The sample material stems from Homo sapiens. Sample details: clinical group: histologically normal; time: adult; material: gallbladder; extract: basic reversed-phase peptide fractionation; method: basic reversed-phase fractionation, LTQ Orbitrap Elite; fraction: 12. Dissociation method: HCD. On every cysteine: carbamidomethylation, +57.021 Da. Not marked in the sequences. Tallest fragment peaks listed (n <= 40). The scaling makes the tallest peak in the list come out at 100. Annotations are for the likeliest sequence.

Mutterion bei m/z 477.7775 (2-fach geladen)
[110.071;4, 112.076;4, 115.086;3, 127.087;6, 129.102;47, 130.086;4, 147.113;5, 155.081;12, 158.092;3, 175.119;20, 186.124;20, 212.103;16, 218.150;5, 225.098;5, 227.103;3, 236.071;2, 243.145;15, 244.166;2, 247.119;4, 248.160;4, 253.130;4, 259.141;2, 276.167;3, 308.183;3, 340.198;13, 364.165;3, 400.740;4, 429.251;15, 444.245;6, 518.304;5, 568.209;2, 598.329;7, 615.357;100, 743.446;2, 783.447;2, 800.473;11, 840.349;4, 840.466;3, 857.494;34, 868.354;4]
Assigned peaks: 127.09 a_2; 155.08 b_2; 158.09 y_1-NH3; 175.12 y_1; 186.12 internal GK; 212.10 b_3; 243.15 internal NK; 259.14 y_2-NH3; 276.17 y_2; 308.18 y_5²⁺; 340.20 b_4; 400.74 y_7²⁺; 429.25 y_8²⁺; 518.30 y_4; 598.33 y_5-NH3; 615.36 y_5; 743.45 y_6; 783.45 y_7-NH3; 800.47 y_7; 840.47 y_8-NH3; 857.49 y_8
Hits:
- PGGKPNKTR (very high)
Modified residues: none
Formula: C40H71N15O12
Error: -0.2 ppm
Cleavages seen: 7 of 8
Source protein: Large ribosomal subunit protein eL33 (RPL35A, P18077)